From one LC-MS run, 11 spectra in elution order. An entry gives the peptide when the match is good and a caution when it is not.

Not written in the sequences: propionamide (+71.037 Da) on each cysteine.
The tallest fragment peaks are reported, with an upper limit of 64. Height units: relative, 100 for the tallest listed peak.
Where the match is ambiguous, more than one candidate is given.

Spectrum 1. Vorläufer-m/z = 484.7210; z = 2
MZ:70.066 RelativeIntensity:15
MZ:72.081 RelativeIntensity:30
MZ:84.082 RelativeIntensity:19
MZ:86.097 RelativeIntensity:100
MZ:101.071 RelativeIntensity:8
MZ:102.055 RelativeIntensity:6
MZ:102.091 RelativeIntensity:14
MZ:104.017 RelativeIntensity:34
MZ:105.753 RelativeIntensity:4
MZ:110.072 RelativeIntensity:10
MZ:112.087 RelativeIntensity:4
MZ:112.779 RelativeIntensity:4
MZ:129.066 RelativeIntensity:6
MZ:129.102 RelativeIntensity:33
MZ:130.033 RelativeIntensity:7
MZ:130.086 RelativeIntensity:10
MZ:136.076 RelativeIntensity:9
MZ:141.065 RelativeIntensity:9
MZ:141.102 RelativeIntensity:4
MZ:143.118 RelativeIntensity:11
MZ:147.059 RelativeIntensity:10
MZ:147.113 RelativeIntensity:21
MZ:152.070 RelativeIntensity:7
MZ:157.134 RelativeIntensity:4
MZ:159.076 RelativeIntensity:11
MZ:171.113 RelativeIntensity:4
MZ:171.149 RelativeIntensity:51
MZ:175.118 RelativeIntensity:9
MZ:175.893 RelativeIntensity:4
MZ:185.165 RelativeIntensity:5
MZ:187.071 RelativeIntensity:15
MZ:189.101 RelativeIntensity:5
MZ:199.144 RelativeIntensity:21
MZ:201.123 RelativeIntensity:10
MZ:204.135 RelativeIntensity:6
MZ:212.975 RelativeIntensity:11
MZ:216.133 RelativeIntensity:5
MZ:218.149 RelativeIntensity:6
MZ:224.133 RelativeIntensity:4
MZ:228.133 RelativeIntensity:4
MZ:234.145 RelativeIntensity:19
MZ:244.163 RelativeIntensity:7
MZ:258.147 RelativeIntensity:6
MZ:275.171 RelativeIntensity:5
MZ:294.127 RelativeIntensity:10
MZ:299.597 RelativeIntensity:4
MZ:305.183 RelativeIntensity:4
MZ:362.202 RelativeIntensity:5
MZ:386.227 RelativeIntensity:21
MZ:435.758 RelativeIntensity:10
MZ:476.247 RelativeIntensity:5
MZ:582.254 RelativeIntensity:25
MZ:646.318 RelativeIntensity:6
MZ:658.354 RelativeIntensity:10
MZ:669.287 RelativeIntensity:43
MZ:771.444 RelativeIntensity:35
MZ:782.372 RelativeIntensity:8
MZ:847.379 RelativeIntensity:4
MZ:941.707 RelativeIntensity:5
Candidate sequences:
1) ADLSGM(diox)SGAK: 90%
PTMs: dioxidation on M6; Calculated monoisotopic mass: 967.4281 Da; Source protein: Leukocyte elastase inhibitor (SERPINB1, Q1JPB0); Order not fixed by the main ion series: A1-D2, G5-M6
Peak assignments: Imm-K-NH3 (84.08), Imm-L/I (86.10), y1-H2O (129.10), y1-NH3 (130.09), y1 (147.11), a2 (159.08), b2 (187.07), y2-NH3 (201.12), y2 (218.15), y3-NH3 (258.15), y3 (275.17), y4 (362.20), y6 (582.25), y7 (669.29), y8 (782.37)

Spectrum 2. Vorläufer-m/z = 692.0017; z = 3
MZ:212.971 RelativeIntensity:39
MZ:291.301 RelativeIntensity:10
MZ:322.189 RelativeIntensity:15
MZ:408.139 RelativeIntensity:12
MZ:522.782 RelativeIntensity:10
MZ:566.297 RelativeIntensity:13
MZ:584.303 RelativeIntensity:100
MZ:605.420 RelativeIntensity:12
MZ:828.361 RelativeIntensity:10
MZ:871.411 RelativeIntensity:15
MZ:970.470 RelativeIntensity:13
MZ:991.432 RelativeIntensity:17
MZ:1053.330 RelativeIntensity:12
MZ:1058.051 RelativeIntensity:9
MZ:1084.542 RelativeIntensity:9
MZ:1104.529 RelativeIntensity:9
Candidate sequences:
1) EKEAVGEGAVLYEDPPDQK: 90%
PTMs: none; Calculated monoisotopic mass: 2072.9902 Da; Source protein: DNA repair nuclease/redox regulator APEX1 (APEX1, P23196); Specificity: one end was not made by the enzyme; Order not fixed by the main ion series: E1-A9, E13-D14, P15-K19
Peak assignments: int(YED) (408.14), y5-H2O (566.30), y5 (584.30), y7 (828.36), b9 (871.41), b10 (970.47), y8 (991.43), y9 (1104.53)

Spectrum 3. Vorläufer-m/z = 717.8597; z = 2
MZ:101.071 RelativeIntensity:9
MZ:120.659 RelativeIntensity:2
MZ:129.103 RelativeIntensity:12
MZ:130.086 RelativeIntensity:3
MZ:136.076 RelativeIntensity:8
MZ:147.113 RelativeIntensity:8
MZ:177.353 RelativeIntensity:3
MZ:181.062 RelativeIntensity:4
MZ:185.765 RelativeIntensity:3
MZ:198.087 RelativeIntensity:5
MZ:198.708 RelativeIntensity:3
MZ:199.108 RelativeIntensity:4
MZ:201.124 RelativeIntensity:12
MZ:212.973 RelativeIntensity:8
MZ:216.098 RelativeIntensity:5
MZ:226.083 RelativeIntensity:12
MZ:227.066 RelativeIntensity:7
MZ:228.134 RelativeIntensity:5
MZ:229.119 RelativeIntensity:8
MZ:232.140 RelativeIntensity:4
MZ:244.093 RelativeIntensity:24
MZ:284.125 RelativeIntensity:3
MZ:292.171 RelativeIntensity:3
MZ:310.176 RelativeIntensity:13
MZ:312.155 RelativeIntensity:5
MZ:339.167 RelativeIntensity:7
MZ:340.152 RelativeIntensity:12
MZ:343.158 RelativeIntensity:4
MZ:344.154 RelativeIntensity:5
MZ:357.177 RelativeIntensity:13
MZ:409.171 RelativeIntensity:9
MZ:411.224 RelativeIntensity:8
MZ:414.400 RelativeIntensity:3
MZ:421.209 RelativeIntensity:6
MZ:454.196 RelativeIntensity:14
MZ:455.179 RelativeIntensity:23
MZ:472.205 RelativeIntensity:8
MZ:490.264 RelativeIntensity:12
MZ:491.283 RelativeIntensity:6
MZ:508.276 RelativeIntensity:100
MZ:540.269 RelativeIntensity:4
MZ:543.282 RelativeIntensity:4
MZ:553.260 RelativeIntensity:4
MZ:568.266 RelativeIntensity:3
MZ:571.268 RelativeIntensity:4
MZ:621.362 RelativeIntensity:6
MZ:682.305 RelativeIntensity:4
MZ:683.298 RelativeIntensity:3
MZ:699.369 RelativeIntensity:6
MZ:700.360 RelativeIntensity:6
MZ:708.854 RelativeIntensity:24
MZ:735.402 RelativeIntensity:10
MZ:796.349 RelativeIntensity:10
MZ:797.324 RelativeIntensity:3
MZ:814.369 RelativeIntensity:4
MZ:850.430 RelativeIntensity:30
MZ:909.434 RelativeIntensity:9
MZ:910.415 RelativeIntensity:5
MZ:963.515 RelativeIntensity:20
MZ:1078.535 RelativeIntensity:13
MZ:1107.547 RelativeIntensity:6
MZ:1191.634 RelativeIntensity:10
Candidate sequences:
1) QDLDIN(deam)NIPTYK: 95%
PTMs: deamidation on N6; Calculated monoisotopic mass: 1433.7038 Da; Source protein: Calbindin (CALB1, P04467); Order not fixed by the main ion series: Q1-D2
Peak assignments: a1 (101.07), y1-H2O (129.10), y1-NH3 (130.09), Imm-Y (136.08), y1 (147.11), int(PT) (199.11), int(DL-CO) (201.12), a2 (216.10), b2-H2O (226.08), b2-NH3 (227.07), int(NI) (228.13), int(DL) (229.12), b2 (244.09), y2 (310.18), b3-H2O (339.17), b3-NH3 (340.15), b3 (357.18), y3 (411.22), b4-H2O (454.20), b4-NH3 (455.18), b4 (472.21), y4-H2O (490.26), y4 (508.28), b5-NH3 (568.27), y5 (621.36), b6-H2O (682.31), b6-NH3 (683.30), parent-H2O++ (708.85), y6 (735.40), b7-H2O (796.35), b7-NH3 (797.32), b7 (814.37), y7 (850.43), b8-H2O (909.43), b8-NH3 (910.42), y8 (963.52), y9 (1078.54), b10-H2O (1107.55), y10 (1191.63)

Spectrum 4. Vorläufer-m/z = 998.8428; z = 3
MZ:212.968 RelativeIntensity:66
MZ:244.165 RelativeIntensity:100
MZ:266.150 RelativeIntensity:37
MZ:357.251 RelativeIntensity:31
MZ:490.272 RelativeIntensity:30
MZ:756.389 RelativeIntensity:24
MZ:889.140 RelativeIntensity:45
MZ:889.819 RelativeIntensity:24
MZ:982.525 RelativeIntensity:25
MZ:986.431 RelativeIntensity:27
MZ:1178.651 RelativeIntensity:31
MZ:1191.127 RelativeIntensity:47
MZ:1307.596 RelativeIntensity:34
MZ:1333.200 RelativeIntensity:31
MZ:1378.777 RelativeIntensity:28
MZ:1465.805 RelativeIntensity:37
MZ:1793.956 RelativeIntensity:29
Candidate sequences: no confident match

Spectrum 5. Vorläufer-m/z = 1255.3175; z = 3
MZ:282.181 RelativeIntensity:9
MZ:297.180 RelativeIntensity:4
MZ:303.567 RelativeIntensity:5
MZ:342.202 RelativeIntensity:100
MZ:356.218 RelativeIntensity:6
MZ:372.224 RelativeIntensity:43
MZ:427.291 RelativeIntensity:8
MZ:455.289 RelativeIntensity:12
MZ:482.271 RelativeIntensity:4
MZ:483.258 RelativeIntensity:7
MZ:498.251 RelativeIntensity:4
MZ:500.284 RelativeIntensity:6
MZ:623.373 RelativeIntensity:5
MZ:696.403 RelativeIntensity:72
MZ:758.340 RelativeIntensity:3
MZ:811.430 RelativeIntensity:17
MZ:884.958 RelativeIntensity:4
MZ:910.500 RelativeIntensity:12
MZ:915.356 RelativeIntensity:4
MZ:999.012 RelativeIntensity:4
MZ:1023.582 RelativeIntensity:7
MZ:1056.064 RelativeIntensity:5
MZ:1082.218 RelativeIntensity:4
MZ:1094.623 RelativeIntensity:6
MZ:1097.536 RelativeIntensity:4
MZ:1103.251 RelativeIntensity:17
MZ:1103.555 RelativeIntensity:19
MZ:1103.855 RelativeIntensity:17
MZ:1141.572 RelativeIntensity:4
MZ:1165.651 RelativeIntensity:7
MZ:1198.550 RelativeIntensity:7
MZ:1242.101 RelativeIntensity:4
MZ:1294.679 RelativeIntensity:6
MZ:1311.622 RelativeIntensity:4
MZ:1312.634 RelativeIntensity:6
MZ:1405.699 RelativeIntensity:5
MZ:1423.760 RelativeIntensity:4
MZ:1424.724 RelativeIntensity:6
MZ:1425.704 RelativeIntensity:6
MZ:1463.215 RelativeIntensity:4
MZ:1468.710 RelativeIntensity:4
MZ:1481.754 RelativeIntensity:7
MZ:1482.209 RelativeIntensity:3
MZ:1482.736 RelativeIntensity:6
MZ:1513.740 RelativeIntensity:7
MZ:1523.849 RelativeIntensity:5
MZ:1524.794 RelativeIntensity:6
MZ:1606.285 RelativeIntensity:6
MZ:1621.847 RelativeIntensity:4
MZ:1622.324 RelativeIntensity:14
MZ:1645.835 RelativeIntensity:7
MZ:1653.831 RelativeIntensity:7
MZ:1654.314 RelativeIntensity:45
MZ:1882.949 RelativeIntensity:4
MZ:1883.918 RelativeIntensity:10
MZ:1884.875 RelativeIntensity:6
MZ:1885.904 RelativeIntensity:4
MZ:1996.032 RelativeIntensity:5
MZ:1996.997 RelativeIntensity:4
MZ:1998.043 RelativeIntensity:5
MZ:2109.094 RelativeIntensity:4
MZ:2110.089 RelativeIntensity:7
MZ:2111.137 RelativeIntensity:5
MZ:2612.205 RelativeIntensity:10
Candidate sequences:
1) VELLPALTDN(deam)YM(ox)YLLIDEDTKEAAIVDPVQPQK picked at isotope +2: 90%
PTMs: deamidation on N10 and oxidation on M12; Calculated monoisotopic mass: 3760.9009 Da; Source protein: Hydroxyacylglutathione hydrolase, mitochondrial (HAGH, Q3B7M2); Order not fixed by the main ion series: V1-L3, P5-A6, N10-L14, D17-D19, T20-K21, P28-V29, P31-K33
Peak assignments: int(LPA) (282.18), b3 (342.20), int(ELL) (356.22), y3 (372.22), a4 (427.29), b4 (455.29), y4-H2O (482.27), y4-NH3 (483.26), y4 (500.28), b6 (623.37), y6 (696.40), y7 (811.43), y8 (910.50), y9 (1023.58), y10 (1094.62), y11 (1165.65), y12 (1294.68), y24++ (1405.70), y25++ (1463.22), y26++ (1513.74), y14 (1523.85), y15-NH3 (1621.85), y29-CH4SO++ (1622.32), y29-NH3++ (1645.84), b14 (1653.83), y29++ (1654.31), y17 (1882.95), y18 (1996.03), y19 (2109.09), y19 iso1 (2110.09)

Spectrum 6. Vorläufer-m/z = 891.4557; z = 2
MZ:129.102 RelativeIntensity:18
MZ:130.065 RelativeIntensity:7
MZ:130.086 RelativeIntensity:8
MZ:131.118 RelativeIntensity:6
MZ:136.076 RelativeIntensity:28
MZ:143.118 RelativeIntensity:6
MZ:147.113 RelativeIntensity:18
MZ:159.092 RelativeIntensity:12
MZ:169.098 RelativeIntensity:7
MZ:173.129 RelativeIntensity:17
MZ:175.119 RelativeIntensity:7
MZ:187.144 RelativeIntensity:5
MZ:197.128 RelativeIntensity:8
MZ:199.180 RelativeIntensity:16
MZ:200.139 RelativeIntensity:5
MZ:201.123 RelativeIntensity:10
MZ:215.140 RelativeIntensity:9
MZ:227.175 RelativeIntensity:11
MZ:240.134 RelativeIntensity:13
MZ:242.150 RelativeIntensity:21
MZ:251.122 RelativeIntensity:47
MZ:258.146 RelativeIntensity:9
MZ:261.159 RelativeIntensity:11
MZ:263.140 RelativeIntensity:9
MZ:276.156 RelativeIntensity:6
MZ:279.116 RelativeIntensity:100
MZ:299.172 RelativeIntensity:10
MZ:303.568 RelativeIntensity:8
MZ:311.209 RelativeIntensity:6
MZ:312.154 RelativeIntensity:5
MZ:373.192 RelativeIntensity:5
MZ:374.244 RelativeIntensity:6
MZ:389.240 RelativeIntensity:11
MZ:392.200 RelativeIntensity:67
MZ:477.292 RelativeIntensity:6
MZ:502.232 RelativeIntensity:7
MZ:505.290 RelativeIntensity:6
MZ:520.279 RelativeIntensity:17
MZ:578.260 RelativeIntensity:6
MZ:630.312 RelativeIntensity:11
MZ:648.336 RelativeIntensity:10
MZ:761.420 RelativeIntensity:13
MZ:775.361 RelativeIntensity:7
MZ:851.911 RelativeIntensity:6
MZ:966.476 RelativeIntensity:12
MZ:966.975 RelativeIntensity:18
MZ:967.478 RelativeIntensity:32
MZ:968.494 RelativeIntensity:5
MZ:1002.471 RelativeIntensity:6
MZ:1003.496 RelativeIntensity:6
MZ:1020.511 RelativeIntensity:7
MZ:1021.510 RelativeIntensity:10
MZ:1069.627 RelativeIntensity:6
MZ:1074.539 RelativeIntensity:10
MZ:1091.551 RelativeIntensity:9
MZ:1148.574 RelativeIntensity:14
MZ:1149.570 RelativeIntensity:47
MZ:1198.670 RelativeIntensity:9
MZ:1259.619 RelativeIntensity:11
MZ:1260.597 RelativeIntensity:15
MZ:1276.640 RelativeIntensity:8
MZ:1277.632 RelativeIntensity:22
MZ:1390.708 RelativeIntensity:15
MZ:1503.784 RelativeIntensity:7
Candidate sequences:
1) MFLLQ(deam)GAQMLQMLEK: 60%
2) MFLLQGAQ(deam)MLQMLEK: 30%
Peak assignments (first sequence): y1-H2O (129.10), y1-NH3 (130.09), y1 (147.11), int(LL-CO) (199.18), int(LL) (227.18), int(LQ) (242.15), a2 (251.12), y2-H2O (258.15), int(FL) (261.16), y2 (276.16), b2 (279.12), int(QML) (373.19), int(FLL) (374.24), y3 (389.24), b3 (392.20), a4 (477.29), int(QMLE) (502.23), b4 (505.29), y4 (520.28), y11-H2O++ (630.31), y5 (648.34), y6 (761.42), y8-NH3 (1003.50), y8 (1020.51), y9-NH3 (1074.54), y9 (1091.55), y10 (1148.57), y11-H2O (1259.62), y11-NH3 (1260.60), y11 (1277.63), y12 (1390.71), y13 (1503.78)

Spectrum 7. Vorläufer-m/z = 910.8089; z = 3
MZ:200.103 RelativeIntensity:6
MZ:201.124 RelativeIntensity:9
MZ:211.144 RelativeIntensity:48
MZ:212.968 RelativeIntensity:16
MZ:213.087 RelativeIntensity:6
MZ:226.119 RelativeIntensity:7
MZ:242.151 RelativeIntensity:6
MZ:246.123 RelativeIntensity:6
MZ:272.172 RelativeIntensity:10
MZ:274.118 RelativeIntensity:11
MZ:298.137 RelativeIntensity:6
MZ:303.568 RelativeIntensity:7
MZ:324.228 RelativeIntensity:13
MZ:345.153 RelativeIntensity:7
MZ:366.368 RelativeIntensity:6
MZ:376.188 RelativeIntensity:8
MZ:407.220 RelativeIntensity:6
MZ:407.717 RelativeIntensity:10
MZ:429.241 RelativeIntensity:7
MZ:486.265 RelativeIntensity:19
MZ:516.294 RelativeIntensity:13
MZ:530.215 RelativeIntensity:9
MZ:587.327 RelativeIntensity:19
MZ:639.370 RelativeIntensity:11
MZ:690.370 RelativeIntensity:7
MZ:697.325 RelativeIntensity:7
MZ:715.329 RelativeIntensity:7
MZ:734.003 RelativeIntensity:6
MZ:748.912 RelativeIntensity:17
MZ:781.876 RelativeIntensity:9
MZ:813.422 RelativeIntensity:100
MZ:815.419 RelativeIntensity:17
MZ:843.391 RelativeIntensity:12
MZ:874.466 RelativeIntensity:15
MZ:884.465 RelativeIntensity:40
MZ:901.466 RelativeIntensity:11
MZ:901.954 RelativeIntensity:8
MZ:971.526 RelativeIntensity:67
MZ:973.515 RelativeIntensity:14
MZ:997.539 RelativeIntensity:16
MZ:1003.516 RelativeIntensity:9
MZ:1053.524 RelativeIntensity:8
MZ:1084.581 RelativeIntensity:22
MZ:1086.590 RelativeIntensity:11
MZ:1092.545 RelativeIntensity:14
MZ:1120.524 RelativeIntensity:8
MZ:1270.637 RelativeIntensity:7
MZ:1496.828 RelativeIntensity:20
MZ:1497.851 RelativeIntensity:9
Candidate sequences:
1) SWAQELGAPILSIDYSLAPEAPFPR picked at isotope +2: 99%
PTMs: none; Calculated monoisotopic mass: 2727.3908 Da; Source protein: Hormone-sensitive lipase (LIPE, P16386); Order not fixed by the main ion series: S1-W2, Q4-L6, G7-A8, P9-I10, L11-Y15, P19-E20, P22-F23, P24-R25
Peak assignments: int(GAP) (226.12), int(LGA) (242.15), a2 (246.12), y2 (272.17), b2 (274.12), int(APE) (298.14), int(PIL) (324.23), b3 (345.15), y7++ (407.22), y4 (516.29), y5 (587.33), int(PILSID) (639.37), b6-H2O (697.33), b6 (715.33), y7 (813.42), b8 (843.39), y8 (884.47), y9 (997.54), b10 (1053.52), y10 (1084.58)

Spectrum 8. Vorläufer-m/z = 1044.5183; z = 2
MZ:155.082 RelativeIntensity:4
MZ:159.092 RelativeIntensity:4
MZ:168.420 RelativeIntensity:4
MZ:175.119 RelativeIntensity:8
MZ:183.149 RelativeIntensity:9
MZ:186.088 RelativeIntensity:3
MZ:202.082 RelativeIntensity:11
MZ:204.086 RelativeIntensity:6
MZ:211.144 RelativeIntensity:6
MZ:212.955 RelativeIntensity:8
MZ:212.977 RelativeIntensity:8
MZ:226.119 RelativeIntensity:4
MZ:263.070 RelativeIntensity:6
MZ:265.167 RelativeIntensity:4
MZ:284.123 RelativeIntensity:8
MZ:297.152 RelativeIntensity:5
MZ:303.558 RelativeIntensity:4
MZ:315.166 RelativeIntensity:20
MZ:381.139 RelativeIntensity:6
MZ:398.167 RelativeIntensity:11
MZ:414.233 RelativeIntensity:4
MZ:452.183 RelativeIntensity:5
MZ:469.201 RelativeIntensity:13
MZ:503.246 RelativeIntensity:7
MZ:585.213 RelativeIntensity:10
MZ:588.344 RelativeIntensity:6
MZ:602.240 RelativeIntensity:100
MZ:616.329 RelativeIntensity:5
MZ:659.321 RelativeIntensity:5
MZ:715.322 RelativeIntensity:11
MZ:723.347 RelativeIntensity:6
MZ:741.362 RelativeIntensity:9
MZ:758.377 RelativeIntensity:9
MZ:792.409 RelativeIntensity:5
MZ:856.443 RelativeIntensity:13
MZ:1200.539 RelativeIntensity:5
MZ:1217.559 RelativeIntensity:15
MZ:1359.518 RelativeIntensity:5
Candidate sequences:
1) SNLVGMGVIPLEYLPGENAD: 90%
PTMs: none; Calculated monoisotopic mass: 2087.0245 Da; Source protein: Cytoplasmic aconitate hydratase (ACO1, Q0VCU1); Specificity: one end was not made by the enzyme; Order not fixed by the main ion series: S1-N2, G5-G7, P10-Y13, P15-D20
Peak assignments: int(PG) (155.08), int(IP-CO) (183.15), int(NA) (186.09), b2 (202.08), int(IP) (211.14), int(PGE) (284.12), b3-H2O (297.15), b3 (315.17), int(PGEN) (398.17), b4 (414.23), int(PGENA) (469.20), int(PLEY) (503.25), y6-NH3 (585.21), y6 (602.24), int(PLEYL) (616.33), b7 (659.32), y7 (715.32), b8-NH3 (741.36), b8 (758.38), y11-NH3 (1200.54), y11 (1217.56)

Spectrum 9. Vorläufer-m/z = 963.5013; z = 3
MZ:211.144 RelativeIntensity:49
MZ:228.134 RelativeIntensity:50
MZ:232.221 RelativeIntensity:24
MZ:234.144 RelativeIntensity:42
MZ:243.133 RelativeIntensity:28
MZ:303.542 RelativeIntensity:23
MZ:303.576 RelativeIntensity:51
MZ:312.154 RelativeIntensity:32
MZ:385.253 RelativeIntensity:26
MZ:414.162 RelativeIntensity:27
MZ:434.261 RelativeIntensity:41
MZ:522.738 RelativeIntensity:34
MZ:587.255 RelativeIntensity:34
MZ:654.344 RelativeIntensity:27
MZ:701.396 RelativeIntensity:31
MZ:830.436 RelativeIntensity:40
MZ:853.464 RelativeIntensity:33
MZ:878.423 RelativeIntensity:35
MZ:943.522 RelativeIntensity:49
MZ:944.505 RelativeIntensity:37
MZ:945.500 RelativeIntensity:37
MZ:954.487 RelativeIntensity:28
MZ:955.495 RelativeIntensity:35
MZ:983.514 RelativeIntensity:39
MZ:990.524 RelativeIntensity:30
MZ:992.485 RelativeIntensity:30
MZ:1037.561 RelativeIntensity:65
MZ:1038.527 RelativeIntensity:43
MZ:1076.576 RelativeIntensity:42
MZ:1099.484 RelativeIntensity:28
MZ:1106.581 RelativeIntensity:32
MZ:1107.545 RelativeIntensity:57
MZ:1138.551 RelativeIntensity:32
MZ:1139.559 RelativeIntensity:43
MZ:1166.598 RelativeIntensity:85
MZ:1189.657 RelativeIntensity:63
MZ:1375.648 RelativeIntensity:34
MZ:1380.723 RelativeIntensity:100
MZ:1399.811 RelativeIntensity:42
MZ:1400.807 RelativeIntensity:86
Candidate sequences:
1) LTDENM(ox)NPLEALEPILSSQNILSISK picked at isotope +3: 55%
Peak assignments: y2 (234.14), b3-H2O (312.15), y4 (434.26), y10 (1076.58), y11 (1189.66), y13 (1399.81), y13 iso1 (1400.81)

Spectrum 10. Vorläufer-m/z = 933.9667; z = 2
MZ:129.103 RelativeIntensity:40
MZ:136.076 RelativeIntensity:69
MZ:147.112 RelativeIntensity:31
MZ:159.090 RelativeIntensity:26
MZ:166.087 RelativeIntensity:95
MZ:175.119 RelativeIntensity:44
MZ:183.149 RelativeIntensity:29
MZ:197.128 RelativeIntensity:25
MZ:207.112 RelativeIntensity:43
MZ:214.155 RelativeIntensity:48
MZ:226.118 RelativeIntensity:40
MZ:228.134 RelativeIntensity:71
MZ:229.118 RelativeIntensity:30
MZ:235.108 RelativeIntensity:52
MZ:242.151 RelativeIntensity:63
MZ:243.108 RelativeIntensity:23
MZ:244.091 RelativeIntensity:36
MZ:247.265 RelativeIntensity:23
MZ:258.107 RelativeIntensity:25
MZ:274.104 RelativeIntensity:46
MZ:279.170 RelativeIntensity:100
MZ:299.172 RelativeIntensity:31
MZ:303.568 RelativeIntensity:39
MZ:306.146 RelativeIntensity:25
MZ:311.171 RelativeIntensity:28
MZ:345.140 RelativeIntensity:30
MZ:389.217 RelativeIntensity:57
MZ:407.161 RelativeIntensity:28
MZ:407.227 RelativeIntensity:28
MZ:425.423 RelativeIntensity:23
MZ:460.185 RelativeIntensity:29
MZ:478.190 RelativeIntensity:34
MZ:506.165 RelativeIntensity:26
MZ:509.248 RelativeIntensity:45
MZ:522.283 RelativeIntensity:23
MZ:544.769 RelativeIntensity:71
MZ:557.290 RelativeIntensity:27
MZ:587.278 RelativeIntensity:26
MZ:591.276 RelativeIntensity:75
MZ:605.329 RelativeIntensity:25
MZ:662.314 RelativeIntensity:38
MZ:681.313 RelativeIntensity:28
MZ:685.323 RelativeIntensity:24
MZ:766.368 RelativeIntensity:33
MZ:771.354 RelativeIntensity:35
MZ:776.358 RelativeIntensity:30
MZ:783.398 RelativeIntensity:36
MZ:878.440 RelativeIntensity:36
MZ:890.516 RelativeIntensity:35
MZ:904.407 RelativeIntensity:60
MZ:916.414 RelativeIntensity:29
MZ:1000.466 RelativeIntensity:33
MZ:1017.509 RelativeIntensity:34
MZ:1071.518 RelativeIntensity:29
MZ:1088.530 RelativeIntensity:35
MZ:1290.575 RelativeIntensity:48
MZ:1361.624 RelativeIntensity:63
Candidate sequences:
1) AYAGDIANQLASDAVQIF: 99%
PTMs: none; Calculated monoisotopic mass: 1865.9159 Da; Source protein: Medium-chain specific acyl-CoA dehydrogenase, mitochondrial (ACADM, Q3SZB4); Specificity: one end was not made by the enzyme; Order not fixed by the main ion series: A1-Y2, G4-D5, S12-D13
Peak assignments: Imm-Y (136.08), y1 (166.09), a2 (207.11), int(QL-CO) (214.16), int(VQ) (228.13), int(DI) (229.12), b2 (235.11), int(QL) (242.15), int(NQ) (243.11), int(AGD) (244.09), int(ASD) (274.10), y2 (279.17), int(IAN) (299.17), b3 (306.15), int(ASDA) (345.14), y3-H2O (389.22), y3 (407.23), b5-H2O (460.19), b5 (478.19), b6 (591.28), b7 (662.31), b8 (776.36), b9 (904.41), b10-NH3 (1000.47), b10 (1017.51), b11-NH3 (1071.52), b11 (1088.53), b13 (1290.58), b14 (1361.62)

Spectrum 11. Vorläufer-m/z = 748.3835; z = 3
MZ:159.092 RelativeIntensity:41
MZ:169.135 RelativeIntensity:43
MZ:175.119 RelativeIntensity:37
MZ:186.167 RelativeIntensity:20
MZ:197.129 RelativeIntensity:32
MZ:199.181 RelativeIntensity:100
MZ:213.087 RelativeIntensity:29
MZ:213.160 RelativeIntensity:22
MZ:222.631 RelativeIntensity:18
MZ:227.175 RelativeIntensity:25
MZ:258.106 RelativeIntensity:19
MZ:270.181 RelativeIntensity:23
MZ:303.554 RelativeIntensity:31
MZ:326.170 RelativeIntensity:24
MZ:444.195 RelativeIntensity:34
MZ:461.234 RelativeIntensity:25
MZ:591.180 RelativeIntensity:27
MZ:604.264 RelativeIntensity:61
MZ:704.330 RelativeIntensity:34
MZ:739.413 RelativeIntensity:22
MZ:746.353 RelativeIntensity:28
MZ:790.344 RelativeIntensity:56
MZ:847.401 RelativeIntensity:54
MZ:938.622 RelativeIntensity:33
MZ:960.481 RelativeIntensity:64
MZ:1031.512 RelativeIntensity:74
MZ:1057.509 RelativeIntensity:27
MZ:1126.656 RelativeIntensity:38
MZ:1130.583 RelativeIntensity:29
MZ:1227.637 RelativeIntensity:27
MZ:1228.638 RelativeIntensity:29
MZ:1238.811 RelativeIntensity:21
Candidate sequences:
1) LLPDIYDWPVALE(me)NWEQK: 35%
Peak assignments: Imm-W (159.09), a2 (199.18), b2 (227.18), int(LPD) (326.17), int(PDIYD) (604.26), y5 (704.33), int(PDIYDW) (790.34), y6 (847.40), y7 (960.48), y8 (1031.51), y9 (1130.58), y10 (1227.64), y10 iso1 (1228.64)

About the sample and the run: The origin of the sample is Bos taurus. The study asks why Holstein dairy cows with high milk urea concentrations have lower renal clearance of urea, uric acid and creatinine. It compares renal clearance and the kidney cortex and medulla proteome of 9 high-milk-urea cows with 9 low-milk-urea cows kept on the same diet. Proteolysis was carried out with trypsin. Analysis was carried out on Q Exactive HF.